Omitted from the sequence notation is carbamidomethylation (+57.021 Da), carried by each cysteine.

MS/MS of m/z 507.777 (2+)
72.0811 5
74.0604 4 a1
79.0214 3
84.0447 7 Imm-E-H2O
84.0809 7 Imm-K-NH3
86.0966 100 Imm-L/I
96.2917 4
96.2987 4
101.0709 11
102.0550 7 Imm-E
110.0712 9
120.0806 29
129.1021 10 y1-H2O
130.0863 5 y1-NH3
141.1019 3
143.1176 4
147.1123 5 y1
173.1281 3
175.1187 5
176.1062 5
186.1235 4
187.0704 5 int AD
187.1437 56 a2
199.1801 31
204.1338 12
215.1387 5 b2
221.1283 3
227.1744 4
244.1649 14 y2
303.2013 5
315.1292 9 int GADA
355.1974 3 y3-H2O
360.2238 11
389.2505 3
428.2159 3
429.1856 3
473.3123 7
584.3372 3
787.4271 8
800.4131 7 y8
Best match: TLGADALEPK
Posterior probability: 90%
Modifications: none
Molecular formula: C44H75N11O16
Calculated mass: 1013.5393 Da
Bonds covered: 3 of 9
Protein: Energy-dependent translational throttle protein EttA (ettA, P0A9W4)
Position in protein: 537-546
Species: Escherichia coli
Precursor neutral mass: 1013.539 Da
Residues the ladder does not order: T1-L2, G3-E8

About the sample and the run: The sample was prepared from Escherichia coli. Proteins were subjected to digestion with trypsin. Note that the data were acquired on Q Exactive with HCD fragmentation.